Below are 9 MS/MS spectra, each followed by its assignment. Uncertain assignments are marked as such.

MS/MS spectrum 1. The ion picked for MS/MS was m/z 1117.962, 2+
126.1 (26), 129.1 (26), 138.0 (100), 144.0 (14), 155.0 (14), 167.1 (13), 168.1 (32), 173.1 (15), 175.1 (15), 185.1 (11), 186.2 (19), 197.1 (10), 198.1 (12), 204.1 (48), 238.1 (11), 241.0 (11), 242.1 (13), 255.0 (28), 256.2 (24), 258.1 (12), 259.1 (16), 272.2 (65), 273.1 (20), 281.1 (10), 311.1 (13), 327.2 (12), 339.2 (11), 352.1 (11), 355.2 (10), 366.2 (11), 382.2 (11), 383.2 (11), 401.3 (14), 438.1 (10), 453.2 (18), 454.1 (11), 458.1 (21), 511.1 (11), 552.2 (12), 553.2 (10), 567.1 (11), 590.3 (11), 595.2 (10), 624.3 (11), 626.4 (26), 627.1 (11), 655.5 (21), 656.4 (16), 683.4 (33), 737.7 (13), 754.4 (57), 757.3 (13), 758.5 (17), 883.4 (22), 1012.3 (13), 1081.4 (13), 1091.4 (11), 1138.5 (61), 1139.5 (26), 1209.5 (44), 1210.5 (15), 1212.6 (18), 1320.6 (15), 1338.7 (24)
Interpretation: GAASGPSAAEEAGS[Phospho]EEAGPAGEPR (secure)
Molecular formula: C86H136N27O41P
Species: Mus musculus
Ion assignments: 272.2 -> y2, 1138.5 -> y12-H3PO4, 754.4 -> y8, 1209.5 -> y13-H3PO4, 683.4 -> y7, 626.4 -> y6, 1139.5 -> y12-H3PO4 iso1, 129.1 -> b2, 883.4 -> y9, 458.1 -> y4, 259.1 -> a4, 175.1 -> y1, 1210.5 -> y13-H3PO4 iso1, 401.3 -> y3, 1081.4 -> y11-H3PO4, 383.2 -> y3-H2O

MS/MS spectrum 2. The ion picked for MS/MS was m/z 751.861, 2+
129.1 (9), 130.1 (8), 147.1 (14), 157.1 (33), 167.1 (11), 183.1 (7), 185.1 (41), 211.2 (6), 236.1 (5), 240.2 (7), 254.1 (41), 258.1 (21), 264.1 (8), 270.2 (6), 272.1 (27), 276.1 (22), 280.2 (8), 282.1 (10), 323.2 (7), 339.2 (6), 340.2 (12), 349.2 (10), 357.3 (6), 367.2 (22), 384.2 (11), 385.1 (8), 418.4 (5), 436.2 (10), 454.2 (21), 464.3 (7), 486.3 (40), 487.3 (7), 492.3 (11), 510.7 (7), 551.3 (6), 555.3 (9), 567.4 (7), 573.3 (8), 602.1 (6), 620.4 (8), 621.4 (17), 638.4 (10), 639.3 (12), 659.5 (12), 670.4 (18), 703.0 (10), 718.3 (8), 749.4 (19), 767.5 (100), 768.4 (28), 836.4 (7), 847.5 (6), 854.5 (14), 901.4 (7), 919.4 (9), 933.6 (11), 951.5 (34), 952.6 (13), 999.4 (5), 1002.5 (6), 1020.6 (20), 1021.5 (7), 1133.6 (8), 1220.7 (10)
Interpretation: SPSLS[Phospho]PSPPSPIEK (secure)
Molecular formula: C63H104N15O25P
Species: Mus musculus
Ion assignments: 767.5 -> y7, 185.1 -> b2, 254.1 -> b3-H2O, 486.3 -> y4, 951.5 -> y9, 157.1 -> a2, 768.4 -> y7 iso1, 272.1 -> b3, 367.2 -> b4-H2O, 276.1 -> y2, 454.2 -> b5-H3PO4, 258.1 -> y2-H2O, 1020.6 -> y10-H3PO4, 749.4 -> y7-H2O, 670.4 -> y6, 147.1 -> y1, 854.5 -> y8, 952.6 -> y9 iso1, 659.5 -> y13-H3PO4 2+, 167.1 -> b2-H2O, 384.2 -> y7 2+, 933.6 -> y9-H2O, 703.0 -> precursor-H3PO4 2+, 638.4 -> b7-H3PO4, 1220.7 -> y12-H3PO4, 919.4 -> b10-H3PO4, 129.1 -> y1-H2O, 555.3 -> y5-H2O, 718.3 -> b7-H2O, 1133.6 -> y11-H3PO4, 573.3 -> y5, 1021.5 -> y10-H3PO4 iso1, 487.3 -> y4 iso1, 567.4 -> y11-H3PO4 2+, 510.7 -> y10-H3PO4 2+, 836.4 -> y8-H2O, 551.3 -> b6-H3PO4, 357.3 -> a4, 999.4 -> b10-H2O

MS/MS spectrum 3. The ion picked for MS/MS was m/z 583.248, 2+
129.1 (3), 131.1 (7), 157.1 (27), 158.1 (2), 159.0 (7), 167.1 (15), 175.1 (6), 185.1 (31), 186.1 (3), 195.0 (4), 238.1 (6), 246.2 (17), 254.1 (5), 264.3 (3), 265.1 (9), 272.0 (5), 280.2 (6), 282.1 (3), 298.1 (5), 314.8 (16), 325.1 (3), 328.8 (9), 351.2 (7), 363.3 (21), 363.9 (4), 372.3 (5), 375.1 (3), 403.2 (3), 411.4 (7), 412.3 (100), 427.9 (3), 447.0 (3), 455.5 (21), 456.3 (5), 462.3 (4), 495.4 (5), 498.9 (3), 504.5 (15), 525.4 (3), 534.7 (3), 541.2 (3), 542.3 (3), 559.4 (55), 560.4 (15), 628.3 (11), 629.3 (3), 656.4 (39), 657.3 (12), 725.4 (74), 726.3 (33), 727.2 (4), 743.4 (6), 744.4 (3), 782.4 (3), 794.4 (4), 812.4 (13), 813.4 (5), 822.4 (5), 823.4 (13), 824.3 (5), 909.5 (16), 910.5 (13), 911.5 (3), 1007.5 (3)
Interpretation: ASPSPS[Phospho]PSEAR (secure)
Molecular formula: C44H73N14O21P
Species: Mus musculus
Ion assignments: 412.3 -> y7 2+, 725.4 -> y7-H3PO4, 559.4 -> y5, 726.3 -> y6, 157.1 -> y1-H2O, 455.5 -> y9-H3PO4 2+ or y8 2+, 363.3 -> y7-H3PO4 2+, 246.2 -> y2, 314.8 -> y6-H3PO4 2+, 909.5 -> y9-H3PO4, 504.5 -> y9 2+, 560.4 -> y5 iso1, 812.4 -> y8-H3PO4, 823.4 -> y7, 628.3 -> y6-H3PO4, 131.1 -> a2, 159.0 -> b2, 280.2 -> y5 2+, 175.1 -> y1, 238.1 -> b3-H2O, 822.4 -> b9-H3PO4, 813.4 -> y8-H3PO4 iso1, 824.3 -> y7 iso1, 727.2 -> y6 iso1, 462.3 -> y4, 325.1 -> b4-H2O, 629.3 -> y6-H3PO4 iso1, 375.1 -> y3, 1007.5 -> y9, 541.2 -> y5-H2O

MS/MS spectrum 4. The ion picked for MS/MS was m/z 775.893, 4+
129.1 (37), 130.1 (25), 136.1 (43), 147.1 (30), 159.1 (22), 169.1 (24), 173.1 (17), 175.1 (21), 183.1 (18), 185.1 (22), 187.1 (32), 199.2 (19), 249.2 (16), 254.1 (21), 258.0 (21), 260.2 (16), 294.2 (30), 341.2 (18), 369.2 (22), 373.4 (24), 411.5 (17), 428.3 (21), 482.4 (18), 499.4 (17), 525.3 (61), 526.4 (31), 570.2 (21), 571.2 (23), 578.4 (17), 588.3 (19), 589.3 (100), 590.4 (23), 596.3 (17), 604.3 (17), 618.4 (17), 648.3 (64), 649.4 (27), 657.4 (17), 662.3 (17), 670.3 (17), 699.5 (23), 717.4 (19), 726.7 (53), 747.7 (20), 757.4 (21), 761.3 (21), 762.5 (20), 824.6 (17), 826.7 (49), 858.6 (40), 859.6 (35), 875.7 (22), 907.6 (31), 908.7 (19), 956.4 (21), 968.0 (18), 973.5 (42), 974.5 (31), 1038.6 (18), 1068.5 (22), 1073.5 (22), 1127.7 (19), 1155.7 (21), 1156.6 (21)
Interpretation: no reliable match

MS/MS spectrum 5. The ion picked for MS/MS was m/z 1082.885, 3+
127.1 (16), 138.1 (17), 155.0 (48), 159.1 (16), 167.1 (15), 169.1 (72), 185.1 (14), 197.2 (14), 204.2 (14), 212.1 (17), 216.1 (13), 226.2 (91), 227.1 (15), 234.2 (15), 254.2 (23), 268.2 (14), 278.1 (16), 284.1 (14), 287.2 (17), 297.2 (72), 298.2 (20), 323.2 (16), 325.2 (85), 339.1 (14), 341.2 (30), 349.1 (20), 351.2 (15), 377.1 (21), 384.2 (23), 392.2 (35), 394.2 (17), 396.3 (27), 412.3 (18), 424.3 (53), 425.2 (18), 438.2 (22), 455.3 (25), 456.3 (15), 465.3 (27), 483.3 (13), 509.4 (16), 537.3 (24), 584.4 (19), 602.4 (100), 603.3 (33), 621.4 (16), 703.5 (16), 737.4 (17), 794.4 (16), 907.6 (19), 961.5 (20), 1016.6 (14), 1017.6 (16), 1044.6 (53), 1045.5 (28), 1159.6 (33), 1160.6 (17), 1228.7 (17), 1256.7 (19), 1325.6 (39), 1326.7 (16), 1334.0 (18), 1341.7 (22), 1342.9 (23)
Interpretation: no reliable match

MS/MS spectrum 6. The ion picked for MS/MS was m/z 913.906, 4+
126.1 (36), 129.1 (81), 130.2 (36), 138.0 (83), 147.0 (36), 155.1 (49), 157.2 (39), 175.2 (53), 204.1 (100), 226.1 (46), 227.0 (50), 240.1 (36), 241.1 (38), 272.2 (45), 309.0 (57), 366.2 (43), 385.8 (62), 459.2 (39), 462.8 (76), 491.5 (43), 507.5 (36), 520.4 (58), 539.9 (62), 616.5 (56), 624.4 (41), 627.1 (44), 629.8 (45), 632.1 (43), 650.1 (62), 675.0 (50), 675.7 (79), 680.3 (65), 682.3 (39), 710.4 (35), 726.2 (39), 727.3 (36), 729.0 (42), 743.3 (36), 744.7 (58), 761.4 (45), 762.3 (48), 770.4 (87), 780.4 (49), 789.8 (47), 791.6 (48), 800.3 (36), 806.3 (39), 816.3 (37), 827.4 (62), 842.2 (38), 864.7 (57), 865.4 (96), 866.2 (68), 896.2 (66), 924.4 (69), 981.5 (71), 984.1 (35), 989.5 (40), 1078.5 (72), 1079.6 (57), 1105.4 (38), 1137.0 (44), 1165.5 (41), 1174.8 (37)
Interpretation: no peptide assigned

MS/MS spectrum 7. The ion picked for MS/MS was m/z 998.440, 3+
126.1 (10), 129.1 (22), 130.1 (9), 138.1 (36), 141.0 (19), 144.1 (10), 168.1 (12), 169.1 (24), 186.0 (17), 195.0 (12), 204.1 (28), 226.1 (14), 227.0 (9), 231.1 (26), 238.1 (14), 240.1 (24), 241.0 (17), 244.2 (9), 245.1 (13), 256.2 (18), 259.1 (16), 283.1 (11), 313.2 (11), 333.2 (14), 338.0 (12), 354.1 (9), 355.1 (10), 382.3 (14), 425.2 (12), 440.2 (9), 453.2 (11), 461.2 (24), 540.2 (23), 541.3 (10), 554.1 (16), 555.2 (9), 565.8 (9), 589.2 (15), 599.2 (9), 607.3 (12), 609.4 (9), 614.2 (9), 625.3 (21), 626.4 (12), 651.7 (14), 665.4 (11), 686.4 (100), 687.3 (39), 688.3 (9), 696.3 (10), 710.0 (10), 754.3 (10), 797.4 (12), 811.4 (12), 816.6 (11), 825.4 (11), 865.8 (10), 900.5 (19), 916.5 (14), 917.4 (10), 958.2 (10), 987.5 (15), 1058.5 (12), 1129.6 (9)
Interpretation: no reliable match

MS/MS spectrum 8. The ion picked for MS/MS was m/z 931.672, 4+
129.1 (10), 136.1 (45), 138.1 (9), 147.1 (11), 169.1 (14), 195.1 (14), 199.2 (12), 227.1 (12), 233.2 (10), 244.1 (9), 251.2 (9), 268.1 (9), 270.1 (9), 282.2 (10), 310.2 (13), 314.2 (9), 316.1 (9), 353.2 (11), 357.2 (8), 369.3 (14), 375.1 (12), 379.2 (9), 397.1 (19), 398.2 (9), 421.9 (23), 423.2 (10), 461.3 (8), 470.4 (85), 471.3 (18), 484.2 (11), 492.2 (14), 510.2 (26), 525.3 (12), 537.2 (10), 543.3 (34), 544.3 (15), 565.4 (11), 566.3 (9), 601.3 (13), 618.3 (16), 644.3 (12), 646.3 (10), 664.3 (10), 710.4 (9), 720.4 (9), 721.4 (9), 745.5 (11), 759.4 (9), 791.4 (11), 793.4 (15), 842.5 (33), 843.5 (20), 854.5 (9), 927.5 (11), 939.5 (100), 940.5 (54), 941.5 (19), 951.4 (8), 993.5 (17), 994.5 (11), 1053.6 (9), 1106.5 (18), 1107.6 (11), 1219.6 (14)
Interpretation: unknown

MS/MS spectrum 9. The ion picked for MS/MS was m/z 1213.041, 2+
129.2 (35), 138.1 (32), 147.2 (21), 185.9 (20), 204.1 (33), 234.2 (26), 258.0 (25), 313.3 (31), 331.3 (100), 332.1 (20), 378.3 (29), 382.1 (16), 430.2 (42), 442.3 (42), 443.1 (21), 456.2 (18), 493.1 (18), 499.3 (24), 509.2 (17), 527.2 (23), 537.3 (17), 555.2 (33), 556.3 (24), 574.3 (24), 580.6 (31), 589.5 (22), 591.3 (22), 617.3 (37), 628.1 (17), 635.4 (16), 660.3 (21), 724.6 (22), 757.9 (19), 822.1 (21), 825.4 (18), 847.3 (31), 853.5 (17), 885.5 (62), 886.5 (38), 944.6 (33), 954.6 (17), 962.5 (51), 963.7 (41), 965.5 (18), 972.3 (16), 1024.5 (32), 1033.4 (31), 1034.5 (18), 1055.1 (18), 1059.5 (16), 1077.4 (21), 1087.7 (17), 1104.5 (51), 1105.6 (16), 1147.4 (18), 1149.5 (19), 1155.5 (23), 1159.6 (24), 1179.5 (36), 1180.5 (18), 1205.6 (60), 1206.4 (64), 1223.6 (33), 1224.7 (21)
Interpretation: KEGDGSATTDAAPATS[Phospho]PKAEEPSK (favoured); alternatively KEGDGSATTDAAPAT[Phospho]SPKAEEPSK (outside chance)
The doubt is over which residue is modified.
Species: Mus musculus
Ion assignments (top candidate): 331.3 -> y3, 885.5 -> y8, 1104.5 -> b12, 962.5 -> b10, 430.2 -> b4, 886.5 -> y8 iso1, 617.3 -> a7, 129.2 -> y1-H2O, 1223.6 -> y12-H3PO4, 847.3 -> b9, 1033.4 -> b11, 234.2 -> y2, 258.0 -> b2, 574.3 -> b6, 589.5 -> y5, 660.3 -> y6, 147.2 -> y1, 1034.5 -> b11 iso1, 954.6 -> y9-H3PO4, 628.1 -> b7-NH3, 1105.6 -> b12 iso1

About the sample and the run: Taxon: Mus musculus. Spectra were acquired on Orbitrap Fusion Lumos. Fragments were measured at unit resolution, so match them within 0.5 m/z.